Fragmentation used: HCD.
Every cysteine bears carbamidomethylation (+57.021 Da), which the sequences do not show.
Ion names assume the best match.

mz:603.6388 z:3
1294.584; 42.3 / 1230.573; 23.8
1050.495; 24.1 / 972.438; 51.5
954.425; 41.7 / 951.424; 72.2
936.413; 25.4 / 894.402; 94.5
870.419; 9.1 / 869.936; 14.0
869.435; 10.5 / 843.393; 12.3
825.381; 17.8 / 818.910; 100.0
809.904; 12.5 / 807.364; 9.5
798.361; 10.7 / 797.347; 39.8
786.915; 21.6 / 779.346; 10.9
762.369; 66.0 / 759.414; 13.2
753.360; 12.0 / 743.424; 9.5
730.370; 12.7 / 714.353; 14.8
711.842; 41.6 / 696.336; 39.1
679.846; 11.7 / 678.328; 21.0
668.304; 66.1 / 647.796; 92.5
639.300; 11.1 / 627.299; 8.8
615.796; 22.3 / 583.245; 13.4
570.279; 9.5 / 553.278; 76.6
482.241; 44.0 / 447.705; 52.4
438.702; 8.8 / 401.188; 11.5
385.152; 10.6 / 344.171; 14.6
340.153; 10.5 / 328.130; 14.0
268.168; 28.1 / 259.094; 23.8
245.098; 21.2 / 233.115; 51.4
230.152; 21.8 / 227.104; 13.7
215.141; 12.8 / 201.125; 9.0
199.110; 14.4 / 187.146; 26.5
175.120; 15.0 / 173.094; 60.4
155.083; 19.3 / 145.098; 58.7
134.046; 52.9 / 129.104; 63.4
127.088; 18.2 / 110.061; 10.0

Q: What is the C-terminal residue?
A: R = arginine.

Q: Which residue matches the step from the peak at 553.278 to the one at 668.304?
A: Gap: 115.026 | Match: aspartate (D) | Residue mass: 115.027

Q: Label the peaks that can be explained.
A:
175.120 → y1
482.241 → y4
553.278 → y5
668.304 → y6
797.347 → y7
894.402 → y8
447.705 → y8^2+
951.424 → y9
1050.495 → y10
1294.584 → y12
647.796 → y12^2+
711.842 → y13^2+
762.369 → y14^2+
818.910 → y15^2+
869.435 → y16^2+
173.094 → b2
759.414 → b7
779.346 → y7-H2O
438.702 → y8-H2O^2+
615.796 → y12-CH4SO^2+
679.846 → y13-CH4SO^2+
730.370 → y14-CH4SO^2+
753.360 → y14-H2O^2+
786.915 → y15-CH4SO^2+
809.904 → y15-H2O^2+
155.083 → b2-H2O
268.168 → b3-H2O
145.098 → a2
187.146 → int(TL-CO)
199.110 → int(PE-CO)
215.141 → int(TL)
227.104 → int(PE)
230.152 → int(TK)
245.098 → int(PM(+15.99))
401.188 → int(PM(+15.99)VG)
869.936 → y16^2+ 13C

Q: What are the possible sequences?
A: ATLTKPM(+15.99)VGPEDAGSYR
Confidence: 0.99